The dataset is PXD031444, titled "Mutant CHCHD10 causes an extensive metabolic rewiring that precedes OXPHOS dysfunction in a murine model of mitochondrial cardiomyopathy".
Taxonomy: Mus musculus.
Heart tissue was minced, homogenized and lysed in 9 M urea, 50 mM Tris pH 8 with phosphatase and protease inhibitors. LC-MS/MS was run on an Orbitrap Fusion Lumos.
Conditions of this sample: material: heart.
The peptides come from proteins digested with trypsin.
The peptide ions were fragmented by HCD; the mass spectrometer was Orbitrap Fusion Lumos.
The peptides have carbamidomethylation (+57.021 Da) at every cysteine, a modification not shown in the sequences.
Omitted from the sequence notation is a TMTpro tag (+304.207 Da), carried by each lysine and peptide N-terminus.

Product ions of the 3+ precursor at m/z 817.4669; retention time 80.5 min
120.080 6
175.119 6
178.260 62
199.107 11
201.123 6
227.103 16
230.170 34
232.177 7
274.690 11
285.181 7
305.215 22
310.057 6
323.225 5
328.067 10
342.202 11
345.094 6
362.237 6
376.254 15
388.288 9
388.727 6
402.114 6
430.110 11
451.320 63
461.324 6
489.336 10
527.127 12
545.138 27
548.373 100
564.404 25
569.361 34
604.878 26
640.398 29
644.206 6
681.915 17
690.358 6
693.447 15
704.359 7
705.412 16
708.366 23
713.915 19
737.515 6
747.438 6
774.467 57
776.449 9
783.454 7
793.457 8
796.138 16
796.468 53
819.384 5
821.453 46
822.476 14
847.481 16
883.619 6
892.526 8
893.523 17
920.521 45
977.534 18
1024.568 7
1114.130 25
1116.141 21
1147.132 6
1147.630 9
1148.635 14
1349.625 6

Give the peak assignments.
451.320 -> y1, 564.404 -> y2, 693.447 -> y3, 893.523 -> y5, 1024.568 -> y6, 737.515 -> b1, 461.324 -> b3(2+), 569.361 -> b5(2+), 604.878 -> b6(2+), 640.398 -> b7(2+), 713.915 -> b8(2+), 796.138 -> precursor-CH4SO(3+), 305.215 -> intact tag

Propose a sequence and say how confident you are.
- KAITDAAM[+15.9949]MAEELK	99%